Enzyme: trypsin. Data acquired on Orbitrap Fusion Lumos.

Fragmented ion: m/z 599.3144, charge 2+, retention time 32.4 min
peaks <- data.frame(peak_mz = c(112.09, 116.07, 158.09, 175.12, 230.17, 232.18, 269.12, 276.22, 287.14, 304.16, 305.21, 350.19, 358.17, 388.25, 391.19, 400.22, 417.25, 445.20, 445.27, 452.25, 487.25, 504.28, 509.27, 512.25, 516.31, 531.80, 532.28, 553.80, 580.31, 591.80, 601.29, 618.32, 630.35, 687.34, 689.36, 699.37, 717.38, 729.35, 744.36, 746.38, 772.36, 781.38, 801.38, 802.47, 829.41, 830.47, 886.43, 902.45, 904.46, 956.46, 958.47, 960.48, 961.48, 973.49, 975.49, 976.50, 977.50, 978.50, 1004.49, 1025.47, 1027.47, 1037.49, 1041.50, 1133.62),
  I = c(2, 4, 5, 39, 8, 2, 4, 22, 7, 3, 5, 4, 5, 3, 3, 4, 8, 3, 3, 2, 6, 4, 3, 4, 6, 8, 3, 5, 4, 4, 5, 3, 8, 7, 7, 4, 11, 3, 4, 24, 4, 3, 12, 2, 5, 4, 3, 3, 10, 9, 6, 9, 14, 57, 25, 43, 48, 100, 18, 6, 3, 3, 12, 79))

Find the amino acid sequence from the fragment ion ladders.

Precursor neutral mass is 1196.614 Da (m/z 599.3144, charge state 2+).

y series, read from the C-terminus, starting from water plus a proton (19.018):
y1 175.12: +156.10 = R
y2 304.16: +129.04 = E
y3 417.25: +113.09 = L/I
y4 504.28: +87.03 = S
y5 618.32: +114.04 = N
y6 689.36: +71.04 = A
y7 746.38: +57.02 = G
Between the last y ion and the whole peptide (MH+): 451.24 = M(+15.99) with the terminal +304.21

The b ladder begins at 1.007 (a proton) and is read from the N-terminus:
b1 452.25: +451.24 = M(+15.99) with the terminal +304.21
b2 509.27: +57.02 = G
b3 580.31: +71.04 = A
b5 781.38: +201.07 = possibly N + S (order not shown)
(MH+ - H2O) less the final b ion: 398.23 = residues not identified by this step

The peptide that matches is [+304.2071]-M[+15.9949]GANSLER, with a calculated mass of 1196.614 Da. The masses do not tell L from I, so that choice is not read from the ladders.

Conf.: 0.99
Peaks accounted for: 175.12 y1; 746.38 y7; 717.38 b5-CH4SO; 417.25 y3; 630.35 b4-CH4SO; 689.36 y6; 287.14 y2-NH3; 487.25 y4-NH3; 516.31 b3-CH4SO; 601.29 y5-NH3; 158.09 y1-NH3; 305.21 cleaved tag; 504.28 y4; 400.22 y3-NH3; 830.47 b6-CH4SO; 580.31 b3; 781.38 b5; 729.35 y7-NH3; 618.32 y5; 445.27 b2-CH4SO; 304.16 y2; 509.27 b2; 112.09 Imm-R-NH3; 452.25 b1